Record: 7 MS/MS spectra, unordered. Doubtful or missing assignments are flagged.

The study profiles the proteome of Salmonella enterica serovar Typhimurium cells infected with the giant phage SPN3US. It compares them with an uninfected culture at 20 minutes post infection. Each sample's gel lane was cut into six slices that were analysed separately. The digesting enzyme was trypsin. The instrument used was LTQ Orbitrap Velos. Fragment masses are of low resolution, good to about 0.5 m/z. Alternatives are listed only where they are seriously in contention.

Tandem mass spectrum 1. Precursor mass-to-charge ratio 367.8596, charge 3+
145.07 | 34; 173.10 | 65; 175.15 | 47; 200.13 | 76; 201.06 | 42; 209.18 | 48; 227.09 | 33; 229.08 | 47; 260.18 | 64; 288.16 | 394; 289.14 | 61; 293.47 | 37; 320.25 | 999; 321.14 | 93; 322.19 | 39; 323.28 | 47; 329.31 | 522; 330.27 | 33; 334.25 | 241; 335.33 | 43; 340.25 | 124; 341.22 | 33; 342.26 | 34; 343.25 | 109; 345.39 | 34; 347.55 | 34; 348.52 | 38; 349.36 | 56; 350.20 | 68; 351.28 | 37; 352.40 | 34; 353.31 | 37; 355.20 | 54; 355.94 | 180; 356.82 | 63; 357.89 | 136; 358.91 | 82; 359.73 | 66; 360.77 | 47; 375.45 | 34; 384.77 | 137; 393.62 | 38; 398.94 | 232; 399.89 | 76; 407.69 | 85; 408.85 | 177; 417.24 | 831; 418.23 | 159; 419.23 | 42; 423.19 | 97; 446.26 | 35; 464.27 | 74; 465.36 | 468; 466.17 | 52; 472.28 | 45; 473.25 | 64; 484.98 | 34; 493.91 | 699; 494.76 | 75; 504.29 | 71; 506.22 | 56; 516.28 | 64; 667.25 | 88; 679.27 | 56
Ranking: {"N[Deamidated]GLHYVELR": "very high"}
Bonds covered: 8 of 8
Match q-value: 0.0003
Labelled peaks: b2 (173.10) | y1 (175.15) | y2 (288.16) | b6-H2O++ (334.25) | y5++ (340.25) | b6++ (343.25) | b7++ (407.69) | y6++ (408.85) | y3 (417.24) | y3 isotope (418.23) | b4 (423.19) | y7++ (465.36) | y8++ (493.91) | y4 (516.28) | b6-H2O (667.25)

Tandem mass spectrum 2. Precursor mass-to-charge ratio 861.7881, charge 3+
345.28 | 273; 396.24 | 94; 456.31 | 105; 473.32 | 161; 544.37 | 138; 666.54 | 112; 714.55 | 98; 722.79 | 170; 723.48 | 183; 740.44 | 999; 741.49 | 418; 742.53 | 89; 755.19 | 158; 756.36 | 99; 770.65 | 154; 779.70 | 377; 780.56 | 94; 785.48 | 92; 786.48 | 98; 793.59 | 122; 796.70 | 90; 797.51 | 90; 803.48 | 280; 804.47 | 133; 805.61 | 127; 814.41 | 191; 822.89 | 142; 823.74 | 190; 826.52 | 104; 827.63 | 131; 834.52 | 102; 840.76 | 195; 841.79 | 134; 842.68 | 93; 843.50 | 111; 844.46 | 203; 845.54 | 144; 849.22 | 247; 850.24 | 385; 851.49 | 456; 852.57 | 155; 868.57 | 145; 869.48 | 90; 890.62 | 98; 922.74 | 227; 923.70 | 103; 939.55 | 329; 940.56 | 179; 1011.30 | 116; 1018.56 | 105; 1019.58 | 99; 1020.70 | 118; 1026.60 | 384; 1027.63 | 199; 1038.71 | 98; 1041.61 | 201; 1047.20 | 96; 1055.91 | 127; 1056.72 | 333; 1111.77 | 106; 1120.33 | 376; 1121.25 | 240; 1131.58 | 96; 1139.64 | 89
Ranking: {"QWW[Trp->Kynurenin]QAVSGALAELLSAQPVAQPTK": "low", "QW[Trp->Kynurenin]WQAVSGALAELLSAQPVAQPTK": "low"}
Positional isomers that this scan does not fully resolve.
Labelled peaks for the leading candidate: y3 (345.28) | y4-NH3 (456.31) | y4 (473.32) | y5 (544.37) | b12++ (666.54) | y7 (740.44) | y7 isotope (741.49) | b14++ (779.70) | b6 (803.48) | b6 isotope (804.47) | b15++ (822.89) | y8-NH3 (851.49) | y8-NH3 isotope (852.57) | y8 (868.57) | y8 isotope (869.48) | b17++ (922.74) | y9 (939.55) | b9 (1018.56) | b19++ (1020.70) | y10 (1026.60) | y10 isotope (1027.63) | b20-H2O++ (1047.20) | b21++ (1120.33) | b10 (1131.58) | y11 (1139.64)

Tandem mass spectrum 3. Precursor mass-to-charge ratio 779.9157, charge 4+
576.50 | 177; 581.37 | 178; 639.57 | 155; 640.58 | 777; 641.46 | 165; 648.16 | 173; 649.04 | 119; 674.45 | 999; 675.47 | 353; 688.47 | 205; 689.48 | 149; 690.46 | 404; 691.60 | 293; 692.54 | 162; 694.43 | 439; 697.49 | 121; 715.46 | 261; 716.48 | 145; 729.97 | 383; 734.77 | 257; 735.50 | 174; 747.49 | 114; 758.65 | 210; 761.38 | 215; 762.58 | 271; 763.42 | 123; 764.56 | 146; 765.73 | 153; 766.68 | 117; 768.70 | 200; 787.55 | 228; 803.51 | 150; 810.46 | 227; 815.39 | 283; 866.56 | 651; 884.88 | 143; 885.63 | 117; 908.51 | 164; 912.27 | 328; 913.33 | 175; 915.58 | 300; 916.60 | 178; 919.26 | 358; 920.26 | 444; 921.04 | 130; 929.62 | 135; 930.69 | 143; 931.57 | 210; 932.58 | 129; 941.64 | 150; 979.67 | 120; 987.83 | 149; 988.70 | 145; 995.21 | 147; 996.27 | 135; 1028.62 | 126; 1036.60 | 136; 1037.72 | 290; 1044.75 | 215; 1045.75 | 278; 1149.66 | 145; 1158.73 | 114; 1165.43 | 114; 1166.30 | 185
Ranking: {"VITDVHEASQAQ[Deamidated]PVAEVVDVIQLPAFLAR": "very low", "VITDVHEASQ[Deamidated]AQPVAEVVDVIQLPAFLAR": "very low", "VITDVHEASQAQPVAEVVDVIQLPAFLAR isolated at M+1": "very low"}
Labelled peaks for the leading candidate: b11++ (576.50) | y6 (674.45) | y6 isotope (675.47) | b14-H2O++ (729.97) | y7 (787.55) | y8 (915.58) | y8 isotope (916.60) | y17++ (919.26) | y9 (1028.62)

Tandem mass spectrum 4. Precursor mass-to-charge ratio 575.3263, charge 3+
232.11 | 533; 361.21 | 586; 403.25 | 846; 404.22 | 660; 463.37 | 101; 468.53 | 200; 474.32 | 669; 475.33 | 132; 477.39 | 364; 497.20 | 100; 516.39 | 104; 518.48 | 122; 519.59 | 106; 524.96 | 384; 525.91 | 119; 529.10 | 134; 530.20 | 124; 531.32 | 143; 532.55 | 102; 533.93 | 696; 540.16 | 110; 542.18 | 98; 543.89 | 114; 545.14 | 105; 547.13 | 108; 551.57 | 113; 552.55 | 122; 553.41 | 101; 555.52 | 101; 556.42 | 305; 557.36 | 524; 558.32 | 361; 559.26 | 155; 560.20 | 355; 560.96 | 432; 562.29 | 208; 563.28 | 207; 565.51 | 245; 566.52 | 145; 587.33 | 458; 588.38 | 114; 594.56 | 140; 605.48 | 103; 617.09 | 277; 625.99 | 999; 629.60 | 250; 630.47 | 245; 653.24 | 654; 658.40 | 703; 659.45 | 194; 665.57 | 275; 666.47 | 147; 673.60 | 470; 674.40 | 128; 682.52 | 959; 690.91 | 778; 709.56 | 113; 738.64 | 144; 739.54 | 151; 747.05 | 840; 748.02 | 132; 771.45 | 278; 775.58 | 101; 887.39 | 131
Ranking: {"[Delta:H(2)C(2)]-LKGNTGENLLALLEGR": "moderate"}
Labelled peaks: y2 (232.11) | y3 (361.21) | y4 (474.32) | y4 isotope (475.33) | b9++ (477.39) | b10++ (533.93) | y5 (587.33) | y5 isotope (588.38) | b12++ (625.99) | y6 (658.40) | y6 isotope (659.45) | b13++ (682.52) | b14++ (747.05) | y7 (771.45) | b15++ (775.58)

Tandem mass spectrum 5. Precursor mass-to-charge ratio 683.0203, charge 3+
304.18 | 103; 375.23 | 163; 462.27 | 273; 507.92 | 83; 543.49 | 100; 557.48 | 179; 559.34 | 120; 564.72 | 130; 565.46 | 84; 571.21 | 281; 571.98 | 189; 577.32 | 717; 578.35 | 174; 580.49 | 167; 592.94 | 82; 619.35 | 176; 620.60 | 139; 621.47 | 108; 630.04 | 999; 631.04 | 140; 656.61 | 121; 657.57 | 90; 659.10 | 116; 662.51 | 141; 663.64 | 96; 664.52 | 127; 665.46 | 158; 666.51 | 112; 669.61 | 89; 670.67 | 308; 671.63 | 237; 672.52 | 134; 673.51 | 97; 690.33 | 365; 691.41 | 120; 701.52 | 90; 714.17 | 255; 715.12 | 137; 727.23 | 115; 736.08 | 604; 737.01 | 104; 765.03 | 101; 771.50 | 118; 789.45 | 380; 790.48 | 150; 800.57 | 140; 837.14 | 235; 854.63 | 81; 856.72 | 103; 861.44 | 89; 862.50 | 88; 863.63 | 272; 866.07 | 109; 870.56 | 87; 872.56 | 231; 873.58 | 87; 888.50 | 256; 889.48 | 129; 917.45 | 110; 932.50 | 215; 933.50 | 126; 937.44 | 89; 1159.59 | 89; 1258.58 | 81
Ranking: unidentified

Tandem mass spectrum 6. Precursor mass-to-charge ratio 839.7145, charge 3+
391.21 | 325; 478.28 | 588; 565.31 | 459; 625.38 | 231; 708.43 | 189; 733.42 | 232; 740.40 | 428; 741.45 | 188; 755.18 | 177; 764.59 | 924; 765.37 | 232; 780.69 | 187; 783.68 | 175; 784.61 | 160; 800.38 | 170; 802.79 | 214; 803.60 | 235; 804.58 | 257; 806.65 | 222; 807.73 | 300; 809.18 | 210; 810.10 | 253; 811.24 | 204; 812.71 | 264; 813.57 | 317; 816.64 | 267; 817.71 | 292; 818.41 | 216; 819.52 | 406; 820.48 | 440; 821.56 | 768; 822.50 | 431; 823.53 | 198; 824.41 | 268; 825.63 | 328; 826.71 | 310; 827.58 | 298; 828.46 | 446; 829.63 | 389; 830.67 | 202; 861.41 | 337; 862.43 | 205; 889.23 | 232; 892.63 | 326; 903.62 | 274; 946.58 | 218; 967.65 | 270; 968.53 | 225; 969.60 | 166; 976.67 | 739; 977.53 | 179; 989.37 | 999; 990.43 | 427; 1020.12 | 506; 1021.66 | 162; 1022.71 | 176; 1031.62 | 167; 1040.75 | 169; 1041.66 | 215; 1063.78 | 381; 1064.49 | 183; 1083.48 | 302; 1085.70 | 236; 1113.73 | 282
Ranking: {"YSGEQPAGAQPFSLDDLDFSPM[Oxidation]K isolated at M+1": "moderate", "YSGEQPAGAQPFSLDDLDFSP[Oxidation]MK isolated at M+1": "very low"}
Positional isomers that this scan does not fully resolve.
Labelled peaks for the leading candidate: y3 (391.21) | y4 (478.28) | b5 (565.31) | y5 (625.38) | b14-H2O++ (708.43) | b7 (733.42) | y6 (740.40) | y6 isotope (741.45) | y13++ (764.59) | y14++ (828.46) | b9 (861.41) | b9 isotope (862.43) | b17++ (889.23) | y16++ (892.63) | b18++ (946.58) | y18++ (976.67) | b10 (989.37) | b10 isotope (990.43) | b19++ (1020.12) | y19++ (1040.75) | b20++ (1063.78) | y9 (1083.48)

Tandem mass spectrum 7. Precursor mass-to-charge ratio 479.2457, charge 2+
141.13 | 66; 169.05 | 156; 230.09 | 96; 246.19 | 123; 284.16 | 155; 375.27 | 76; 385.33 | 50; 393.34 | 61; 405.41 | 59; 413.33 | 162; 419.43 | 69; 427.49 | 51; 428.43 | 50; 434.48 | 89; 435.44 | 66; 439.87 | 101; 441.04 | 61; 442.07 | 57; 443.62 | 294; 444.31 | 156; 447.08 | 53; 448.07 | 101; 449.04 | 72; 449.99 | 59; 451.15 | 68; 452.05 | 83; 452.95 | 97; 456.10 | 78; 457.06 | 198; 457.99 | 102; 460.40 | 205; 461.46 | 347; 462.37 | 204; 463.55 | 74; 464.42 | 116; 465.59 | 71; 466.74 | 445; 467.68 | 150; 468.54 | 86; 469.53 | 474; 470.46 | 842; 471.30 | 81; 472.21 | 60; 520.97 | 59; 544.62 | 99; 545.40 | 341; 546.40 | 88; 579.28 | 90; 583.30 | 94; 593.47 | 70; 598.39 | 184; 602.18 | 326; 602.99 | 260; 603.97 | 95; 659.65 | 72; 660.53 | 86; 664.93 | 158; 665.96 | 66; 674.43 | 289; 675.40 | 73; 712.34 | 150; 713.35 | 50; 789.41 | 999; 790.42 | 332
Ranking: {"[Delta:H(2)C(2)]-AADEGLEVK": "high"}
Bonds covered: 5 of 8
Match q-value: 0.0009
Labelled peaks: a2 (141.13) | b2 (169.05) | y2 (246.19) | b3 (284.16) | y3 (375.27) | b4 (413.33) | precursor-H2O++ (470.46) | y5 (545.40) | y5 isotope (546.40) | b6 (583.30) | y6 (674.43) | y6 isotope (675.40) | b7 (712.34) | b7 isotope (713.35) | y7 (789.41) | y7 isotope (790.42)